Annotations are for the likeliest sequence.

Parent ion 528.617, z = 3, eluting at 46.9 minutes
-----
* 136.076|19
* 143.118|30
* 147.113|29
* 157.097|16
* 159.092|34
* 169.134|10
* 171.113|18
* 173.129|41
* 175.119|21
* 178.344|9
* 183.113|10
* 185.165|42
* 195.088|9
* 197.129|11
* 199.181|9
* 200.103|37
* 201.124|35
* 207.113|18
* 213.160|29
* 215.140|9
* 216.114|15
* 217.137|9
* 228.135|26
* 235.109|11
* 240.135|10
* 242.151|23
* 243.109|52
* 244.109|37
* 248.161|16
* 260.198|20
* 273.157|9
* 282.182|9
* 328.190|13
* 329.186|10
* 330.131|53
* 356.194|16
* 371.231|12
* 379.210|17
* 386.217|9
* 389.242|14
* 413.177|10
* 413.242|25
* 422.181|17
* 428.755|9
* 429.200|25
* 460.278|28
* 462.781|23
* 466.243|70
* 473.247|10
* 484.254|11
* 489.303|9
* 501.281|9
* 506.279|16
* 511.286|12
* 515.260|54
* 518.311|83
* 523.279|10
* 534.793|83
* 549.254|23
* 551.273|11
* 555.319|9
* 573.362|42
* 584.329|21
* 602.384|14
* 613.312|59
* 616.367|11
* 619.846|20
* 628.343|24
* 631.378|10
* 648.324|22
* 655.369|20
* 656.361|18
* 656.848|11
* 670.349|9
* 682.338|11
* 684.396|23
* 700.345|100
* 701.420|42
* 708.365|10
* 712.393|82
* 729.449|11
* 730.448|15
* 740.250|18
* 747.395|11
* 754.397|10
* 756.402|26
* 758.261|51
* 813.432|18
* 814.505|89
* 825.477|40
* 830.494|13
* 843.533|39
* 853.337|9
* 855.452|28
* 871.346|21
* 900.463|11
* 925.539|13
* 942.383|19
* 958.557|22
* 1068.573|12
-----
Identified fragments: 175.119: y1, 379.210: y3, 466.243: y4, 613.312: y5, 700.345: y6, 813.432: y7, 900.463: y8, 273.157: b2, 684.396: b5, 386.217: b6++, 682.338: y6-H2O, 754.397: b6-NH3, 159.092: Imm-W
Sequence: [Carbamyl]-TKKPWSLSFSFGR (possible); TK[Carbamyl]KPWSLSFSFGR (possible)
Measured neutral mass: 1582.829 Da

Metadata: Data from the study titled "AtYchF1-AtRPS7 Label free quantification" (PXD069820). Sampled organism(s): Arabidopsis thaliana. Total protein from 11-day-old whole seedlings, chloroform-methanol precipitation, urea lysis, DTT/iodoacetamide, overnight tryptic digestion, C18 desalting; label-free LC-MS/MS on an Orbitrap Fusion Lumos. Digestion enzyme: trypsin. Run on Orbitrap Fusion Lumos, fragmented with HCD.